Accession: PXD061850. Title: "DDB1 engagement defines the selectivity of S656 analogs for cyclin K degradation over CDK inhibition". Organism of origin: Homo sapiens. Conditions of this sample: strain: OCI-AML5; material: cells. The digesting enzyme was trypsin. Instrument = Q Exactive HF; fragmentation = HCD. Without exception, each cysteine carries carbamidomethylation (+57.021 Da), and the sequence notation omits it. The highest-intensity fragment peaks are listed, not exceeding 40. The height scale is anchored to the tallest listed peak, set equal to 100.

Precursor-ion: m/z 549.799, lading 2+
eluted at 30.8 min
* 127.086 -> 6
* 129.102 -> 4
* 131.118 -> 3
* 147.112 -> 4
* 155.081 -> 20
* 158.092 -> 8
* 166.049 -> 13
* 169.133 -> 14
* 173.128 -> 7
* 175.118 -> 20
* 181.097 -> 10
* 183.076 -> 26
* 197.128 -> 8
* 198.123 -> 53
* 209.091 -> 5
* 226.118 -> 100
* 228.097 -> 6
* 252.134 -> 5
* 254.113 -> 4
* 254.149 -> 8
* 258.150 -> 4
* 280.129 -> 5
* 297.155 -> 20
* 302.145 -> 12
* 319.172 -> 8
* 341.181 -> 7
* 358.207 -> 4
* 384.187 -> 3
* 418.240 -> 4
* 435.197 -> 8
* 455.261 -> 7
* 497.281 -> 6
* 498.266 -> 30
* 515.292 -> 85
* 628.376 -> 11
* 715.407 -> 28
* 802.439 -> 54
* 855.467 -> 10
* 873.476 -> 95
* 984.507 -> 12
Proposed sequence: (+26)-AQASSIPVGSR - fairly confident
Calculated mass: 1097.5829 Da
Cleavages seen: 8 of 10
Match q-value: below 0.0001
Protein match: Tubulin-folding cofactor B (TBCB, Q99426)
Neutral mass: 1097.583 Da
Stretches of unproven order: A1-Q2, G9-S10
Peak identities:
| m/z | ion |
|---|---|
| 226.118 | b2+ |
| 873.476 | y9+ |
| 515.292 | y5+ |
| 802.439 | y8+ |
| 198.123 | a2+ |
| 498.266 | y5-NH3+ |
| 715.407 | y7+ |
| 297.155 | b3+ |
| 175.118 | y1+ |
| 169.133 | internal PV-CO |
| 984.507 | y10-NH3+ |
| 302.145 | y3-NH3+ |
| 628.376 | y6+ |
| 855.467 | y9-H2O+ |
| 319.172 | y3+ |
| 197.128 | internal PV |
| 254.149 | internal PVG |
| 158.092 | y1-NH3+ |
| 341.181 | internal PVGS |
| 497.281 | y5-H2O+ |
| 280.129 | b3-NH3+ |
| 209.091 | b2-NH3+ |
| 358.207 | y7++ |
| 418.240 | y4+ |
| 258.150 | y5++ |
| 384.187 | b4+ |